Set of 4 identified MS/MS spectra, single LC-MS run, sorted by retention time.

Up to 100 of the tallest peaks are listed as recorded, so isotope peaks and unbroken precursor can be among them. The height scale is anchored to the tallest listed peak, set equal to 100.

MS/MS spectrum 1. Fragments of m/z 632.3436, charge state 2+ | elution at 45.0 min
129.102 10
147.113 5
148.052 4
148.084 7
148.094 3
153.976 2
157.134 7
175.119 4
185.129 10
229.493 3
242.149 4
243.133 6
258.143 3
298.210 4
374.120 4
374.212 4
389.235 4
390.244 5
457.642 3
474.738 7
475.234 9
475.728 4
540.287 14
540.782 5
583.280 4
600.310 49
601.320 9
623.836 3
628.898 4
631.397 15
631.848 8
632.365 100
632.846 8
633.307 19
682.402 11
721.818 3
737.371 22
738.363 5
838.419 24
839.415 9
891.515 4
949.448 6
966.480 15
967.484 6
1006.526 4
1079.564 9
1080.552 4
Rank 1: ALLQTHPEAQR (confident)
Interpreted peaks:
a2 157.134
y1 175.119
b2 185.129
int LQ 242.149
b3 298.210
y3 374.212
y8-H2O++ 474.738
y8-NH3++ 475.234
y9++ 540.287
y5-NH3 583.280
y5 600.310
y5 13C 601.320
prec-NH3++ 623.836
y6 737.371
y7 838.419
y7 13C 839.415
y8-NH3 949.448
y8 966.480
y8 13C 967.484
y9 1079.564

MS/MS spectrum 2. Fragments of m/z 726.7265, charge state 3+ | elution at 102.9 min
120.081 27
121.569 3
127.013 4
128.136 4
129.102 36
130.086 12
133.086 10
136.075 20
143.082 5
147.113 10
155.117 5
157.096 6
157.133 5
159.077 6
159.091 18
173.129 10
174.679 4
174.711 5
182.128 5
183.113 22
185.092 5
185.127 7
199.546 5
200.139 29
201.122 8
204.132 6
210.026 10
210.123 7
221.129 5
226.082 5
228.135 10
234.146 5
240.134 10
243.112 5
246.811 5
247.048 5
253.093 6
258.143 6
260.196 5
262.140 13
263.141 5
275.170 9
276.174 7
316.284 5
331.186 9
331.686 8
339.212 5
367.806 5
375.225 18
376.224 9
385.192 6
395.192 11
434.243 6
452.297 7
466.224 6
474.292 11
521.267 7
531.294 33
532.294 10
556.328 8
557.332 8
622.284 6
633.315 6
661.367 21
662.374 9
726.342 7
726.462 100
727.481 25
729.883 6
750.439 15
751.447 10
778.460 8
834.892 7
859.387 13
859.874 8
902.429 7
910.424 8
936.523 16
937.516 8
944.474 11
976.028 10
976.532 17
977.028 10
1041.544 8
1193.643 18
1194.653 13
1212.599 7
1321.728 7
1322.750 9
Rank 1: QVTTAENLKDQTVYIVLDK (fairly confident)
Interpreted peaks:
y1-H2O 129.102
y1-NH3 130.086
imm Y 136.075
y1 147.113
a2 200.139
b2-H2O 210.123
b2 228.135
y2 262.140
y2 13C 263.141
y3 375.225
int VYI 376.224
y4 474.292
y9-NH3++ 531.294
y11++ 661.367
y6 750.439
y6 13C 751.447
y17++ 976.028
y17++ 13C 976.532
y17++ 13C2 977.028
y10 1193.643
y10 13C 1194.653
y11 1321.728

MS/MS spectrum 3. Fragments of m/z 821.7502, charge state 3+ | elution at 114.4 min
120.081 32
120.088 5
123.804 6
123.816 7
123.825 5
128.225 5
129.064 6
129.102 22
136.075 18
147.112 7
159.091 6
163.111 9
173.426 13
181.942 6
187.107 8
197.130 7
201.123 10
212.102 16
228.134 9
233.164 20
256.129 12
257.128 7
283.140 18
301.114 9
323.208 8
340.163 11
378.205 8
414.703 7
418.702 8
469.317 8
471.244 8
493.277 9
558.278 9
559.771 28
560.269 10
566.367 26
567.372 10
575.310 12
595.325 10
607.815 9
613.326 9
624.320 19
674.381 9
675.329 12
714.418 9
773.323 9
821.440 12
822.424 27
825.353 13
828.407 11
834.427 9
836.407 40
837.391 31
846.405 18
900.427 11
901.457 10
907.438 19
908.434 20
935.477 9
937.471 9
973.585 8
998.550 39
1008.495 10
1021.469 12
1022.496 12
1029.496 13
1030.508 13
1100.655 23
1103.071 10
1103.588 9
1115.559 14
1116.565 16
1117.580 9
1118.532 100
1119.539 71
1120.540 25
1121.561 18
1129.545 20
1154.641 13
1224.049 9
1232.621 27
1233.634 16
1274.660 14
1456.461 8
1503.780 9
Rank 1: KQPAGNYSLSSVLPNAPDMAQFK (fairly confident)
Interpreted peaks:
b2-H2O++ 120.081
y1-H2O 129.102
imm Y 136.075
y1 147.112
int PNA 283.140
int PAGN 340.163
b8-H2O++ 414.703
y7++ 418.702
b9-H2O++ 471.244
y4 493.277
b11-H2O++ 558.278
y10++ 559.771
y10++ 13C 560.269
b12-H2O++ 607.815
y5 624.320
b8-H2O 828.407
y7 836.407
b8 846.405
y8 907.438
y8 13C 908.434
y9 1021.469
b10-NH3 1029.496
b10-NH3 13C 1030.508
b11-H2O 1115.559
b11-H2O 13C 1116.565
y10 1118.532
y10 13C 1119.539
y10 13C2 1120.540
b12 1232.621
b12 13C 1233.634

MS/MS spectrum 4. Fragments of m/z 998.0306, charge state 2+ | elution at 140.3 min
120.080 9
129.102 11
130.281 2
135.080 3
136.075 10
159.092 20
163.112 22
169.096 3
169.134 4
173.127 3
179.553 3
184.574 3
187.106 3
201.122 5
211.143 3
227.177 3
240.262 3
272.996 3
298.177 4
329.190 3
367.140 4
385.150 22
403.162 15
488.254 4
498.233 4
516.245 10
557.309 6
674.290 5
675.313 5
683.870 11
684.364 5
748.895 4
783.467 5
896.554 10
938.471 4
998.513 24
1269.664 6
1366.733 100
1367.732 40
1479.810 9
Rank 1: ESWLLPGSNDLLLEVGPR (fairly confident)
Interpreted peaks:
imm W 159.092
int LP 211.143
int LL 227.177
y3 329.190
b3-H2O 385.150
b3 403.162
b4-H2O 498.233
b4 516.245
y5 557.309
y13++ 683.870
y7 783.467
y8 896.554
y12 1269.664
y13 1366.733
y13 13C 1367.732
y14 1479.810

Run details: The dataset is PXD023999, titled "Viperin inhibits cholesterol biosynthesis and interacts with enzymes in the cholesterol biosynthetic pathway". The sample was taken from Homo sapiens. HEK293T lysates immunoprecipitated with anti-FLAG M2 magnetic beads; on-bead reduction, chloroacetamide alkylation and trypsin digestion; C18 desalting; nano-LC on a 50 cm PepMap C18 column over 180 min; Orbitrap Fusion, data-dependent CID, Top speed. Cleaved with trypsin. The measurements used Orbitrap Fusion as the mass spectrometer and HCD for fragmentation.